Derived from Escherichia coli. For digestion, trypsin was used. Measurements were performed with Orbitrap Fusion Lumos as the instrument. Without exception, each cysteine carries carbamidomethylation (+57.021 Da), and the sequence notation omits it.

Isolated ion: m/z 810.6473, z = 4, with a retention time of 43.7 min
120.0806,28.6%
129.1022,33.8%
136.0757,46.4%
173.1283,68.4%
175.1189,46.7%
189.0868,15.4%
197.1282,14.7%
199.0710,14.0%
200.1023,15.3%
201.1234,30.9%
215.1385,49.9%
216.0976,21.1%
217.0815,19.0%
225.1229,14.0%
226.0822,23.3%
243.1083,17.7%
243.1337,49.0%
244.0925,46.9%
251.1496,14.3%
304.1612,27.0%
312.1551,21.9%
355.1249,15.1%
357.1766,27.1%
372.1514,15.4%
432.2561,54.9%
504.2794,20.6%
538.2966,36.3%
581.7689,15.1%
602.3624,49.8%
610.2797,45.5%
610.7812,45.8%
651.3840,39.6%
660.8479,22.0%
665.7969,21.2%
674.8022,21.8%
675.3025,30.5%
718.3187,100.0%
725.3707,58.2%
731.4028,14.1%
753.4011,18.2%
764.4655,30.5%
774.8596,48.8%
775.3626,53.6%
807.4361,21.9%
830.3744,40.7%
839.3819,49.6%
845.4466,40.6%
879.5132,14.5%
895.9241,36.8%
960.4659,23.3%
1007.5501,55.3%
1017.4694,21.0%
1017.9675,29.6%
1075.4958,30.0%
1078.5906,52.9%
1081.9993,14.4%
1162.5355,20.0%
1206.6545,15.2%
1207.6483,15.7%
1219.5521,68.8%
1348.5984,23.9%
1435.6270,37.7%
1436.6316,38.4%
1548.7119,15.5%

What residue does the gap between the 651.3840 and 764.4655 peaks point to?
The observed gap, 113.0815, agrees with the residue mass of leucine or isoleucine (L/I), 113.0841.

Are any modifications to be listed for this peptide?
The answer is no.

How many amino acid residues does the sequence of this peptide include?
Number of residues: 29.

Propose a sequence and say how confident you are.
* SLSLHLLNEAQNELELSEGSDDNEGIKER [very high, 99%]

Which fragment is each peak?
* 173.1283 = a2
* 175.1189 = y1
* 189.0868 = internal SE-28
* 199.0710 = internal SE-18
* 200.1023 = internal AQ
* 201.1234 = b2
* 215.1385 = internal EL-28
* 216.0976 = internal NE-28
* 217.0815 = internal SE
* 225.1229 = internal EL-18
* 226.0822 = internal NE-18
* 243.1083 = internal QN
* 243.1337 = internal EL
* 244.0925 = internal NE
* 251.1496 = internal LH
* 304.1612 = y2
* 357.1766 = internal LNE
* 372.1514 = internal QNE
* 432.2561 = y3
* 504.2794 = b9^2+
* 538.2966 = b5
* 581.7689 = y10^2+
* 602.3624 = y5
* 610.2797 = y11^2+
* 610.7812 = y11^2+ iso1
* 651.3840 = b6
* 660.8479 = b12^2+
* 665.7969 = y12-18^2+
* 674.8022 = y12^2+
* 675.3025 = y12^2+ iso1
* 718.3187 = y13^2+
* 725.3707 = b13^2+
* 731.4028 = y6
* 764.4655 = b7
* 774.8596 = y14^2+
* 775.3626 = y14^2+ iso1
* 830.3744 = y15-18^2+
* 839.3819 = y15^2+
* 845.4466 = y7
* 895.9241 = y16^2+
* 960.4659 = y8
* 1007.5501 = b9
* 1017.4694 = y18^2+
* 1017.9675 = y18^2+ iso1
* 1075.4958 = y9
* 1078.5906 = b10
* 1162.5355 = y10
* 1206.6545 = b11
* 1207.6483 = b11 iso1
* 1219.5521 = y11
* 1348.5984 = y12
* 1435.6270 = y13
* 1436.6316 = y13 iso1
* 1548.7119 = y14